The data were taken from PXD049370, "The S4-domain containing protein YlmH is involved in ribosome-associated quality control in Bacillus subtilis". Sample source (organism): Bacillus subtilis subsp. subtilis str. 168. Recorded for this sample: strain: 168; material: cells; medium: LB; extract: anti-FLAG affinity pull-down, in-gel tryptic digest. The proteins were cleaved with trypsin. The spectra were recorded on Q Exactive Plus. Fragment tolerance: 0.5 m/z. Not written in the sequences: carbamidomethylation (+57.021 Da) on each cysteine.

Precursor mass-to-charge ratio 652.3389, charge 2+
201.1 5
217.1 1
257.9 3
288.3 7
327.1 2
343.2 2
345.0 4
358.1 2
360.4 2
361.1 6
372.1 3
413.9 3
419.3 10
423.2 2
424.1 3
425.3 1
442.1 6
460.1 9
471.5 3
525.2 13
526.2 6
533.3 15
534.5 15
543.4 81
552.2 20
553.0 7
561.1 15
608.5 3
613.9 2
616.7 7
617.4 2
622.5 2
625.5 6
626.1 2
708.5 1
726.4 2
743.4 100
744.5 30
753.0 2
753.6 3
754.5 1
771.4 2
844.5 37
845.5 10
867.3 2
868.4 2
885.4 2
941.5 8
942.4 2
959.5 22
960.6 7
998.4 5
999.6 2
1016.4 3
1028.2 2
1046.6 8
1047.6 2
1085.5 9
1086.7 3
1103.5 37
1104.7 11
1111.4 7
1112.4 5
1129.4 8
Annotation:
* 288.3 = y2
* 419.3 = y3
* 533.3 = y4
* 743.4 = y6
* 844.5 = y7
* 959.5 = y8
* 1046.6 = y9
* 1103.5 = y10
* 552.2 = y10(2+)
* 201.1 = b2
* 345.0 = b4
* 460.1 = b5
* 561.1 = b6
* 771.4 = b8
* 885.4 = b9
* 1016.4 = b10
* 1129.4 = b11
* 726.4 = y6-17
* 941.5 = y8-18
* 1085.5 = y10-18
* 327.1 = b4-18
* 442.1 = b5-18
* 998.4 = b10-18
* 1111.4 = b11-18
* 543.4 = b6-18 or y10-18(2+)
* 744.5 = y6 isotope
* 845.5 = y7 isotope
* 942.4 = y8-18 isotope
* 960.6 = y8 isotope
* 1047.6 = y9 isotope
Candidate: SLGSN[Deamidated]TPINMIR [99%]
Formula: C54H94N16O19S | Theoretical neutral mass: 1302.6602 Da | Protein's organism: Bacillus subtilis | Stretches of unproven order: S1-L2, P7-I8